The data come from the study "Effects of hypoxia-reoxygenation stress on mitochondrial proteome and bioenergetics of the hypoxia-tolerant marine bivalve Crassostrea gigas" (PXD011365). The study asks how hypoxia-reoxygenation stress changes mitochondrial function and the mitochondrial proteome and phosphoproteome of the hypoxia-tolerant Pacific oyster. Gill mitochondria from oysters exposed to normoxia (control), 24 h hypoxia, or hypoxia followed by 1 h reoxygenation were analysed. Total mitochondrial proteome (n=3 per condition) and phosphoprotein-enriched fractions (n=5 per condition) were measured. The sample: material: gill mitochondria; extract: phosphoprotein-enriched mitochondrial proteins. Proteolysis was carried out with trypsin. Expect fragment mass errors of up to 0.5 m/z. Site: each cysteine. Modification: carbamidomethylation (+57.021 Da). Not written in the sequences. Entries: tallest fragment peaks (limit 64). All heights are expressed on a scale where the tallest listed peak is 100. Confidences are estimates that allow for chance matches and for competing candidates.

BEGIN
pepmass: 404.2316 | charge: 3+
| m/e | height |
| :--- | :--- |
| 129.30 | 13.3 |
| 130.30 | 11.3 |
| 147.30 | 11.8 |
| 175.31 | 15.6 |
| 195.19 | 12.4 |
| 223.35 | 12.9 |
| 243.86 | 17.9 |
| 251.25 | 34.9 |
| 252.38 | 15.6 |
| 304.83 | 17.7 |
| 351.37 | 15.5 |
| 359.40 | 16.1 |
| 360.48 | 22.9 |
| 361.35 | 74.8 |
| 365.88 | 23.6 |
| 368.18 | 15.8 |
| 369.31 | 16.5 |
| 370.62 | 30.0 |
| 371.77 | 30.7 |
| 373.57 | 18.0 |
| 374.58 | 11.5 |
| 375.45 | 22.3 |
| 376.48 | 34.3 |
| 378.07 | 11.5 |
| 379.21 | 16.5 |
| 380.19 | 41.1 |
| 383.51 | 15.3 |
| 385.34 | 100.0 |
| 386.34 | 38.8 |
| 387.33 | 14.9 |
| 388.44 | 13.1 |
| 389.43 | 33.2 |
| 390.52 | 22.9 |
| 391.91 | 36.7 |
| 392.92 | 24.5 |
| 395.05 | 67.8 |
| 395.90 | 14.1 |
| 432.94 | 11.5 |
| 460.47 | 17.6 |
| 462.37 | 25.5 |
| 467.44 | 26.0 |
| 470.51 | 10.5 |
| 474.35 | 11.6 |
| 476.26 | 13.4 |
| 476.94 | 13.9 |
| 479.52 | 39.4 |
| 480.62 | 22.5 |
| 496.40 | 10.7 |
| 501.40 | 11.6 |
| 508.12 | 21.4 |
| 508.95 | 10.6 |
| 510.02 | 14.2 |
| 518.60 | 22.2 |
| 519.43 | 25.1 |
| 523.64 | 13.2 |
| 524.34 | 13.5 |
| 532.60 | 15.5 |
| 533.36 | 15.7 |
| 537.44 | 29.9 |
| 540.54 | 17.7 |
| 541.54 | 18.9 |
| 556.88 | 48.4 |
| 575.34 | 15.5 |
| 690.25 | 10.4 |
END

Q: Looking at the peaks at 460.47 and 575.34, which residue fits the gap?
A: The spacing of 114.87 matches aspartate (D), whose residue mass is 115.03.

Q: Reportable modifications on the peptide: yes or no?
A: Modifications to report: none.

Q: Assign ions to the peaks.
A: y1 (147.30), b2 (251.25), a3 (351.37), y3 (361.35), b6^2 (376.48), b3 (379.21), y4 (460.47), b8^2 (476.26), y9^2 (537.44), y5 (575.34)

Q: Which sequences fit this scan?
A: HIKEQDVTLK (prob. 99%)

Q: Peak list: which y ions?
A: y1, y3, y4, y5 and y9.

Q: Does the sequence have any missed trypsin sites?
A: n = 1; after K3.

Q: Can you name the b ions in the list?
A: b2, b3, b6 and b8.

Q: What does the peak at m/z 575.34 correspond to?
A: The peak at m/z 575.34 comes from y5, that is, the last 5 residues (DVTLK), charge 1+.